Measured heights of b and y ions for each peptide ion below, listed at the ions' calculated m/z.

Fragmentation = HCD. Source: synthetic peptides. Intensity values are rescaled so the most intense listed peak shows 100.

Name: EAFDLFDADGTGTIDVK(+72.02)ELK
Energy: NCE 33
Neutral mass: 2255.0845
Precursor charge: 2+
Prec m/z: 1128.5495
147.113 [79] [y1];
201.087 [97] [b2];
260.197 [36] [y2];
348.155 [30] [b3];
389.239 [26] [y3];
463.182 [58] [b4];
589.356 [100] [y4];
688.424 [39] [y5];
723.335 [28] [b6];
803.451 [40] [y6]
$$$$

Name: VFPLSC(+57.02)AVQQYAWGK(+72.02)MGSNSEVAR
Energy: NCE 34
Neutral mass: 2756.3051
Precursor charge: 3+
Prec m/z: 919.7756
175.119 [58] [y1];
246.156 [20] [y2];
247.144 [21] [b2];
344.197 [6] [b3];
345.224 [17] [y3];
474.267 [8] [y4];
561.299 [19] [y5];
675.342 [10] [y6];
762.374 [23] [y7];
819.396 [100] [y8];
950.436 [75] [y9];
1002.508 [5] [b9];
1150.552 [21] [y10];
1207.574 [68] [y11];
1393.653 [26] [y12];
1464.690 [12] [y13]
$$$$

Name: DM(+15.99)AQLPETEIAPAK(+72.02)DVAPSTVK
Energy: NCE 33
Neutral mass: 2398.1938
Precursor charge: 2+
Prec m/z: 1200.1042
147.113 [6] [y1];
246.181 [3] [y2];
263.070 [82] [b2];
334.107 [50] [b3];
347.229 [4] [y3];
434.261 [3] [y4];
462.165 [80] [b4];
531.314 [78] [y5];
575.249 [43] [b5];
602.351 [30] [y6];
701.419 [17] [y7];
816.446 [17] [y8];
902.392 [3] [b8];
912.983 [9] [y17^2];
1016.562 [10] [y9];
1031.435 [4] [b9];
1087.599 [4] [y10];
1184.652 [100] [y11];
1255.689 [51] [y12];
1368.773 [14] [y13];
1497.816 [8] [y14];
1598.864 [9] [y15];
1824.959 [48] [y17];
1938.043 [4] [y18]
$$$$

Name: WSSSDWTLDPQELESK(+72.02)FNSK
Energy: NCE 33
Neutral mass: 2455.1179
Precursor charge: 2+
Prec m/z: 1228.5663
147.113 [9] [y1];
234.145 [10] [y2];
274.119 [12] [b2];
348.188 [18] [y3];
448.183 [4] [b4];
495.256 [23] [y4];
563.210 [19] [b5];
689.846 [3] [y11^2];
695.372 [16] [y5];
749.289 [4] [b6];
782.404 [35] [y6];
850.337 [3] [b7];
911.447 [24] [y7];
963.421 [3] [b8];
981.442 [3] [b16^2];
1024.531 [18] [y8];
1078.448 [7] [b9];
1153.573 [14] [y9];
1281.632 [3] [y10];
1378.685 [100] [y11];
1432.602 [3] [b12];
1493.712 [25] [y12];
1606.796 [8] [y13];
1707.844 [11] [y14];
1893.923 [3] [y15]
$$$$

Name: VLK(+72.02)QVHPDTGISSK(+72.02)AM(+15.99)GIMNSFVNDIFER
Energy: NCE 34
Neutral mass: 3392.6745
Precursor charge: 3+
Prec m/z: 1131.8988
175.119 [45] [y1];
213.160 [10] [b2];
226.119 [10] [y3^2];
413.276 [24] [b3];
451.230 [42] [y3];
541.334 [13] [b4];
564.314 [44] [y4];
640.403 [15] [b5];
679.341 [18] [y5];
777.462 [50] [b6];
793.384 [27] [y6];
892.452 [39] [y7];
1039.521 [63] [y8];
1126.553 [100] [y9];
1147.611 [20] [b10];
1260.695 [52] [b11];
1347.727 [16] [b12];
1434.759 [28] [b13];
1705.912 [16] [b15]
$$$$

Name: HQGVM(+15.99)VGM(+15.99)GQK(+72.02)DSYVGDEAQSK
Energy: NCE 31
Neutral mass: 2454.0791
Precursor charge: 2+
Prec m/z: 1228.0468
147.113 [25] [y1];
234.145 [35] [y2];
266.125 [65] [b2];
362.203 [27] [y3];
422.215 [56] [b4];
433.241 [13] [y4];
562.283 [78] [y5];
668.318 [50] [b6];
734.332 [100] [y7];
833.400 [24] [y8];
894.391 [8] [y16^2];
996.463 [8] [y9];
1083.495 [44] [y10];
1095.488 [7] [y20^2];
1257.571 [4] [b11];
1372.598 [11] [b12]
$$$$

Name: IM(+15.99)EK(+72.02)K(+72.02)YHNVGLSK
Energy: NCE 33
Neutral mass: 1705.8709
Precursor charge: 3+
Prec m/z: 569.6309
147.113 [71] [y1];
234.145 [87] [y2];
261.127 [35] [b2];
347.229 [17] [y3];
377.714 [16] [y7^2];
390.169 [8] [b3];
404.250 [50] [y4];
459.246 [11] [y8^2];
503.319 [20] [y5];
545.766 [4] [b7^2];
559.304 [32] [y9^2];
590.285 [7] [b4];
602.787 [5] [b8^2];
617.362 [47] [y6];
652.321 [3] [b9^2];
659.362 [61] [y10^2];
680.832 [10] [b10^2];
723.883 [89] [y11^2];
754.421 [60] [y7];
790.401 [4] [b5];
797.401 [100] [y12^2];
917.484 [65] [y8];
1117.600 [50] [y9];
1317.716 [8] [y10];
1360.657 [10] [b10]
$$$$

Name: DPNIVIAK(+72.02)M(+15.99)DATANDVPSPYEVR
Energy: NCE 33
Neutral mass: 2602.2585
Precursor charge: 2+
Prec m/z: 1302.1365
175.119 [36] [y1];
213.087 [7] [b2];
274.187 [13] [y2];
327.130 [39] [b3];
440.214 [56] [b4];
539.282 [38] [b5];
652.366 [21] [b6];
663.346 [19] [y5];
723.404 [10] [b7];
847.431 [100] [y7];
923.520 [8] [b8];
946.499 [29] [y8];
1175.569 [12] [y10];
1246.606 [9] [y11];
1418.691 [17] [y13];
1533.718 [15] [y14]
$$$$

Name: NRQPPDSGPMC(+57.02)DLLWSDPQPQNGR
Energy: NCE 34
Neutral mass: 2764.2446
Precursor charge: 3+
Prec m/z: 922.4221
175.119 [20] [y1];
232.140 [4] [y2];
271.151 [7] [b2];
286.151 [4] [y5^2];
346.183 [3] [y3];
398.707 [4] [y7^2];
399.210 [21] [b3];
456.220 [2] [y8^2];
475.228 [5] [b9^2];
571.295 [36] [y5];
678.277 [8] [b12^2];
699.353 [3] [y6];
708.342 [12] [b6];
734.819 [9] [b13^2];
791.361 [8] [b14^2];
795.374 [5] [b7];
796.406 [100] [y7];
852.396 [8] [b8];
911.433 [8] [y8];
998.465 [19] [y9];
1080.489 [9] [b10];
1184.544 [31] [y10];
1297.628 [9] [y11];
1355.547 [17] [b12];
1468.631 [6] [b13];
1581.715 [10] [b14];
1685.770 [3] [y14]
$$$$

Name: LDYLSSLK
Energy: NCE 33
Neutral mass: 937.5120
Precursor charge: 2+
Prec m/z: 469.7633
147.113 [27] [y1];
229.118 [43] [b2];
260.197 [26] [y2];
347.229 [34] [y3];
355.708 [1] [y6^2];
392.182 [24] [b3];
434.261 [91] [y4];
505.266 [1] [b4];
547.345 [52] [y5];
710.408 [96] [y6];
825.435 [100] [y7]
$$$$